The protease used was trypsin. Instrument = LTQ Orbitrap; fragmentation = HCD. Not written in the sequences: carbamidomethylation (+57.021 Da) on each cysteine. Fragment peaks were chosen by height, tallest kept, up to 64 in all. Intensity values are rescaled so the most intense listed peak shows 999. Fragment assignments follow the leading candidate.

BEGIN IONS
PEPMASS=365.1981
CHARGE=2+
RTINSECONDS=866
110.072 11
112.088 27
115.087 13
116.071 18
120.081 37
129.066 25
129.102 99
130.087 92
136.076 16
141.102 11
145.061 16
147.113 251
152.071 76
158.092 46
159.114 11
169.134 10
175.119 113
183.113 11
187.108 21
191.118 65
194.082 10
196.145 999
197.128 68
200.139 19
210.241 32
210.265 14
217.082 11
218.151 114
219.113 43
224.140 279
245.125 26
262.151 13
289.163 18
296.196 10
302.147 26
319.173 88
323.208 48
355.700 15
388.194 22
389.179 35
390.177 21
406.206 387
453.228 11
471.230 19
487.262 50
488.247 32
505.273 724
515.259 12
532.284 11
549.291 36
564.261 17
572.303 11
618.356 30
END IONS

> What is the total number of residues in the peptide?
The peptide has 7 residues.

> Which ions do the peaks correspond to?
imm(R-NH3)	112.088
y1-NH3	158.092
y1	175.119
a2	197.128
y2-NH3	245.125
y2	262.151
a3	296.196
y3-NH3	302.147
y3	319.173
y4-H2O	388.194
y4-NH3	389.179
y4	406.206
y5-H2O	487.262
y5-NH3	488.247
y5	505.273
y6	618.356

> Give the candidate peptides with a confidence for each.
[Gln->pyro-Glu]-QIVSGSR
Confidence: high, 99%

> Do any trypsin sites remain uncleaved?
None present.